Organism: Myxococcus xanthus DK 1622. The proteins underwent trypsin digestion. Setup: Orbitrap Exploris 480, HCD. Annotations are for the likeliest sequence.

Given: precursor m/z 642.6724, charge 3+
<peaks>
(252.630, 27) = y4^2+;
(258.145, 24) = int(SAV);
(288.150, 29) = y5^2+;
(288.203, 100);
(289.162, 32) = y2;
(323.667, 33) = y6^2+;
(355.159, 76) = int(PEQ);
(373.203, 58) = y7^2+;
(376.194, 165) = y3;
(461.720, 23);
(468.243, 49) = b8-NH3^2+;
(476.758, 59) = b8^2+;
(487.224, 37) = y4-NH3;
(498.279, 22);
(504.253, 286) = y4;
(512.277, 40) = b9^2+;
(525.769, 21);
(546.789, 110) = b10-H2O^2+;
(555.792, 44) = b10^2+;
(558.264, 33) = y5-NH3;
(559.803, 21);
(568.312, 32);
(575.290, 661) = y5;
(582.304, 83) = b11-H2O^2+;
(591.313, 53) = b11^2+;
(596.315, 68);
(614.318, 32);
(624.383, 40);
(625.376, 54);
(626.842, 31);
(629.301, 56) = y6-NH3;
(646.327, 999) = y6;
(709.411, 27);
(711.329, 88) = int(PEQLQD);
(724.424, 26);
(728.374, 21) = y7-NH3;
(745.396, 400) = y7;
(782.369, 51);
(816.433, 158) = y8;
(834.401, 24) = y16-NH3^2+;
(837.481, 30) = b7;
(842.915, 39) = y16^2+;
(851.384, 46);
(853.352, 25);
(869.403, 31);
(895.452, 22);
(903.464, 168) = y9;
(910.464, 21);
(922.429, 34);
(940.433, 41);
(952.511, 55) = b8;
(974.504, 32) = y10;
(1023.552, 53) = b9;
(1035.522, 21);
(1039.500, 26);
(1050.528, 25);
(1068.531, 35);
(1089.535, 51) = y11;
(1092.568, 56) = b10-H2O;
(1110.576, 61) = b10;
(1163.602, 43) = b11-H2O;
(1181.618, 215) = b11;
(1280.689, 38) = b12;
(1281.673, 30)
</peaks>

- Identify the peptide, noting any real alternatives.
  IKPEQLQDASAVAAQSNR
Chance of being right: 99%

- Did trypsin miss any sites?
  Zero missed sites.

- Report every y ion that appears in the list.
  y2, y3, y4, y5, y6, y7, y8, y9, y10, y11 and y16.

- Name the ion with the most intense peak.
  The ion y6 gives the peak at m/z 646.327; it corresponds to the last 6 residues (AAQSNR), charge 1+.